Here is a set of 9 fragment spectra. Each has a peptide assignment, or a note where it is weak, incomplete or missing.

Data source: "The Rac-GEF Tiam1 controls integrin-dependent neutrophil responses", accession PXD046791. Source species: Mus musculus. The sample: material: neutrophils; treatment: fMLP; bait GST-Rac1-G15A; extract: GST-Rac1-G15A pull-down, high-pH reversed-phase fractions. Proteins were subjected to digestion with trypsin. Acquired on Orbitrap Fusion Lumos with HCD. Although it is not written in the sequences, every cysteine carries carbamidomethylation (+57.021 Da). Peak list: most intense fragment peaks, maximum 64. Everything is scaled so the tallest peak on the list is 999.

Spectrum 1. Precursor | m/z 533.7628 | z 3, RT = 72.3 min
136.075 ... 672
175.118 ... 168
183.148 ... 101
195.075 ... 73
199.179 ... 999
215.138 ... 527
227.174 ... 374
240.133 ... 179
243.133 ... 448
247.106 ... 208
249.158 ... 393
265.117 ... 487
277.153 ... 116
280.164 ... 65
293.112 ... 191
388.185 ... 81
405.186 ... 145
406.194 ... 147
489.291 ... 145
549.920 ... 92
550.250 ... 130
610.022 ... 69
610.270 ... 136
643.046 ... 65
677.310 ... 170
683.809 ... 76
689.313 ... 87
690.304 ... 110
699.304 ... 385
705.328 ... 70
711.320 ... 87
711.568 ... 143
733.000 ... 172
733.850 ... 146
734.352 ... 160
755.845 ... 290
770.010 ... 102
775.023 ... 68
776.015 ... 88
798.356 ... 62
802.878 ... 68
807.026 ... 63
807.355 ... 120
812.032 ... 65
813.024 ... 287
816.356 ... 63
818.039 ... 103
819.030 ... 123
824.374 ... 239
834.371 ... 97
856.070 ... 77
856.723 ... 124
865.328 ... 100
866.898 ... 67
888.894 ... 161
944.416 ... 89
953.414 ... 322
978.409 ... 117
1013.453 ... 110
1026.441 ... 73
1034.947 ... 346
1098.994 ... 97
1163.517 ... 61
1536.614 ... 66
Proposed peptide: not identified
Neutral mass: 1598.267 Da

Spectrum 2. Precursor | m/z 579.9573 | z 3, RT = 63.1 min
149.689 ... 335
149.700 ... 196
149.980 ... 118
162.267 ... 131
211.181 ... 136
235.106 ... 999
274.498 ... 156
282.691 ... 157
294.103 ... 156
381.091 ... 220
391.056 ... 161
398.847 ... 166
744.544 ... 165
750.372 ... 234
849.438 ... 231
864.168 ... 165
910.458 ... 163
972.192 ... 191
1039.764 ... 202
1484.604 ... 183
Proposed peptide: no confident match
Neutral mass: 1736.850 Da

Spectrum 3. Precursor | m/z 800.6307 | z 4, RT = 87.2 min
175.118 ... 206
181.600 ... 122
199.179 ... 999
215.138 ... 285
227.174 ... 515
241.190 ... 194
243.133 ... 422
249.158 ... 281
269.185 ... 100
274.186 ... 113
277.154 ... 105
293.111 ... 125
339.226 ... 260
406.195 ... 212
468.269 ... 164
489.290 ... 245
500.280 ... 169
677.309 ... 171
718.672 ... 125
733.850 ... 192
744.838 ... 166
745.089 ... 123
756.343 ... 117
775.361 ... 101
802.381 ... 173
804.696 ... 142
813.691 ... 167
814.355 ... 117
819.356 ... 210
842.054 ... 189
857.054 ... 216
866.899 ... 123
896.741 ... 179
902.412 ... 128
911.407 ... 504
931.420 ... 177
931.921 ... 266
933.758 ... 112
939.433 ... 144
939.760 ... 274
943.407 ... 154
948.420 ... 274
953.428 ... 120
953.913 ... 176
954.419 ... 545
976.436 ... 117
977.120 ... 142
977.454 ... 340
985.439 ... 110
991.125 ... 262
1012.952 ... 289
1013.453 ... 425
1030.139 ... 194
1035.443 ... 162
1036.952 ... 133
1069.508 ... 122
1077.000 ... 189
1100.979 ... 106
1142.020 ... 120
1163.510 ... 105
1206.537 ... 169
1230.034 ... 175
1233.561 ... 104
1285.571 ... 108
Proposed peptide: unassigned
Neutral mass: 3198.494 Da

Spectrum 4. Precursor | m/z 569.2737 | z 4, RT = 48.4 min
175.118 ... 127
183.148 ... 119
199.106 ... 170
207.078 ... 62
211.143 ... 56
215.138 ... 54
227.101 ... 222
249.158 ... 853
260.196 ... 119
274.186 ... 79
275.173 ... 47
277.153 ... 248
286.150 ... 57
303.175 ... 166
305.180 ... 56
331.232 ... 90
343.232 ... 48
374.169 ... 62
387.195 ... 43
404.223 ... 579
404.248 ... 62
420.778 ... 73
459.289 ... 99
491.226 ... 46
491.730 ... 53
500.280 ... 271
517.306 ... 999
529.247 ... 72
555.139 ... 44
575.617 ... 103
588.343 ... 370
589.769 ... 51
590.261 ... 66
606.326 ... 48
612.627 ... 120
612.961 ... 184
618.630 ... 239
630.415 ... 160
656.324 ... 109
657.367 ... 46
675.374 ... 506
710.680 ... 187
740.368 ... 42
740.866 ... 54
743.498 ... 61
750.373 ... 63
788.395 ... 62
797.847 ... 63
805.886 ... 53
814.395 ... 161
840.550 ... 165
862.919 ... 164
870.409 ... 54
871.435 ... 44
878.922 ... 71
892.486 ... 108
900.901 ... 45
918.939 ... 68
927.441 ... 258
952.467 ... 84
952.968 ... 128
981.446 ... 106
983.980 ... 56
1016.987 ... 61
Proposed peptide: no reliable match
Neutral mass: 2273.066 Da

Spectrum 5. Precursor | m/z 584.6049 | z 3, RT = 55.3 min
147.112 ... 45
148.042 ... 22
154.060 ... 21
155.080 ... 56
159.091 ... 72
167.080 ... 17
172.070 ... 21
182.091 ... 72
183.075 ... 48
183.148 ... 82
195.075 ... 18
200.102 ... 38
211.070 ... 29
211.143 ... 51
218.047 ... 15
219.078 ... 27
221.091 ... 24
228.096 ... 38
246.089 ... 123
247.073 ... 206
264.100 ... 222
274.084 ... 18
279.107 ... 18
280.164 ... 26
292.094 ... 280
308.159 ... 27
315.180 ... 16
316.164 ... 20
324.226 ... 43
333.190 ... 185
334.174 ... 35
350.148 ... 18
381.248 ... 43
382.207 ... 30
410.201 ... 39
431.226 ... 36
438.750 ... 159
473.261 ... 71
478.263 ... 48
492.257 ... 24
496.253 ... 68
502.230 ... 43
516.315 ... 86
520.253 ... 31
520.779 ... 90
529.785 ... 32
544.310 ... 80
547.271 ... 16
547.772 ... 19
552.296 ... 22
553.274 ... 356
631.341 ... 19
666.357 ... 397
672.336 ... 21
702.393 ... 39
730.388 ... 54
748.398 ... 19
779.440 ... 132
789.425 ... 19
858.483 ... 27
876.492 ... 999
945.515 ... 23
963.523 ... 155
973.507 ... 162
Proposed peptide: no reliable match
Neutral mass: 1750.793 Da

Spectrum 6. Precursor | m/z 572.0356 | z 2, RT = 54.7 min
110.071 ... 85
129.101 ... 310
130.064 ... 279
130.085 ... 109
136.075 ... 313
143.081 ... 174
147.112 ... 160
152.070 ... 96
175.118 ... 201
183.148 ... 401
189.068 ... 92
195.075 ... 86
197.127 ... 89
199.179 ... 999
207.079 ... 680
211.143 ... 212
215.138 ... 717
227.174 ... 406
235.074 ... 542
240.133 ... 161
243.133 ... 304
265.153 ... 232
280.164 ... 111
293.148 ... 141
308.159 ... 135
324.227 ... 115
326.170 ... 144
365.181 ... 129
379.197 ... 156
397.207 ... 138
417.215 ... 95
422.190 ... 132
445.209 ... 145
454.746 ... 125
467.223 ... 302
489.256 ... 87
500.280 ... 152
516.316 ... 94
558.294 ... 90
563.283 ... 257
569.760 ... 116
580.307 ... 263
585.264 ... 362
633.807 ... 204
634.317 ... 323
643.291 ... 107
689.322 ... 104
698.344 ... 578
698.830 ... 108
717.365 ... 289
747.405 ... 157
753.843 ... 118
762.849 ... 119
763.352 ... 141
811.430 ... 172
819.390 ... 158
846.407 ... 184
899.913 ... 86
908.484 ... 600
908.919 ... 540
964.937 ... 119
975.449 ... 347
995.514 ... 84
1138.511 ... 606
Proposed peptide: none found
Neutral mass: 1142.057 Da

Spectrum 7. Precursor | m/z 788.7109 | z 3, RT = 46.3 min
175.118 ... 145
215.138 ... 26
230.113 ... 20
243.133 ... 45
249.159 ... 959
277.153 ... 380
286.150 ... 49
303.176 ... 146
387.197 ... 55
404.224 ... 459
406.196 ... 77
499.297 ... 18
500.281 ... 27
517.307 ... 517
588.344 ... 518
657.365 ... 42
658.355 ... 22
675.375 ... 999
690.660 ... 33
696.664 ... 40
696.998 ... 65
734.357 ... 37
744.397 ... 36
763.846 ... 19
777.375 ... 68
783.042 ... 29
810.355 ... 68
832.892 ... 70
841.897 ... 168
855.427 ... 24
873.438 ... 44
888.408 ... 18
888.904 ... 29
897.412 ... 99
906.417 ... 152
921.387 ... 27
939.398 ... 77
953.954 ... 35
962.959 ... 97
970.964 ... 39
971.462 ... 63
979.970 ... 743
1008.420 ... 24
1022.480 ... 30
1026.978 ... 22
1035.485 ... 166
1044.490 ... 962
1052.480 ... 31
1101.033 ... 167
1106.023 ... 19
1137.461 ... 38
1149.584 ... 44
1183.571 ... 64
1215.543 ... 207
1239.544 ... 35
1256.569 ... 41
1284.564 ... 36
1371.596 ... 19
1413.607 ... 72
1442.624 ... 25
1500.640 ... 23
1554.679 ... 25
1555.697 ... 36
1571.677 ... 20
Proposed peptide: no confident match
Neutral mass: 2363.111 Da

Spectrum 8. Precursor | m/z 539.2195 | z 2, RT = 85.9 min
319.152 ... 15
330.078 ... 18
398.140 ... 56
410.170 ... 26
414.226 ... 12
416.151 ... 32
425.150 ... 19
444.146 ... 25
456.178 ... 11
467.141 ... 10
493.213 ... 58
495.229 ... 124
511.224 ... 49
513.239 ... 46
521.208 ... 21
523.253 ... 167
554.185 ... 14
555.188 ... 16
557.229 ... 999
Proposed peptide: no peptide assigned
Neutral mass: 1076.424 Da

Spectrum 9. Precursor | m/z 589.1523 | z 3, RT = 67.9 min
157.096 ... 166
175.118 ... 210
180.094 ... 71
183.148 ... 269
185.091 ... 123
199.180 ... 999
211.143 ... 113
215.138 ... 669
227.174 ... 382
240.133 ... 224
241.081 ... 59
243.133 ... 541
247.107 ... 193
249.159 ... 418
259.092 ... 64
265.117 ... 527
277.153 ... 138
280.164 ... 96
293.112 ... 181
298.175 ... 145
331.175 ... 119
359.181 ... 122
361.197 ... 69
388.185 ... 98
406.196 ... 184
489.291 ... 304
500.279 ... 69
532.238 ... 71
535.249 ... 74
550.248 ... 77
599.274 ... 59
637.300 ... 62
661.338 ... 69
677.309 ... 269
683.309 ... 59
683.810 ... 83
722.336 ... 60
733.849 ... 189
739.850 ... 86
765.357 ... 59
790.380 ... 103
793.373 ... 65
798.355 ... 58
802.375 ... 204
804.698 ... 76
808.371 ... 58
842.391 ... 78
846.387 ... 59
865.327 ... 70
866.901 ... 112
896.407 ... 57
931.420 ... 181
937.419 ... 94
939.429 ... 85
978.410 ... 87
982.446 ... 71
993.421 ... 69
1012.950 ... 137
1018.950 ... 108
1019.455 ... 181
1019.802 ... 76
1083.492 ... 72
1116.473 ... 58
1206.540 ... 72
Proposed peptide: unassigned
Neutral mass: 1764.435 Da